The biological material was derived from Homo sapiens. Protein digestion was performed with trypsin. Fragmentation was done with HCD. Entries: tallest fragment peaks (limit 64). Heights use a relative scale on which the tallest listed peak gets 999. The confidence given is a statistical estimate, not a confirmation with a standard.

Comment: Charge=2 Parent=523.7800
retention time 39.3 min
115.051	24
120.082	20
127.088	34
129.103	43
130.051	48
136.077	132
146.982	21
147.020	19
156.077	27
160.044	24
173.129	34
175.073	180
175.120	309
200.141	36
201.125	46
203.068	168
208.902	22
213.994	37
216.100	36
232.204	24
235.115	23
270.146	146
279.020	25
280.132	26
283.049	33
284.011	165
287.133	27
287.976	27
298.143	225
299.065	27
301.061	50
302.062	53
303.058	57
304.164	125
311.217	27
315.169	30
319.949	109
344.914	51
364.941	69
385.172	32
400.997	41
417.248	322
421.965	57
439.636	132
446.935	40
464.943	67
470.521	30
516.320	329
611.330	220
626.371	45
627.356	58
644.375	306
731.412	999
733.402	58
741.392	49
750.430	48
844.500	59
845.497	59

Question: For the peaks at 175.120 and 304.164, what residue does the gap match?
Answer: Measured gap 129.044 versus residue mass 129.043: a match to glutamine (Q) with deamidation.

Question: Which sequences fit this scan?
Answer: DSLSQVLQ(+0.98)R, 99%

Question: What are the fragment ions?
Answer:
int. SL-CO: 173.129
a2: 175.073
y1: 175.120
int. SL: 201.125
b2: 203.068
int. SQ: 216.100
y2-NH3: 287.133
b3-H2O: 298.143
y2: 304.164
int. SQV: 315.169
b4-H2O: 385.172
y3: 417.248
y4: 516.320
y5-NH3: 627.356
y5: 644.375
y6: 731.412
y7: 844.500
y7 isotope: 845.497

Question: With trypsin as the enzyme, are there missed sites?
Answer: There are none.

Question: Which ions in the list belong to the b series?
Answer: b2.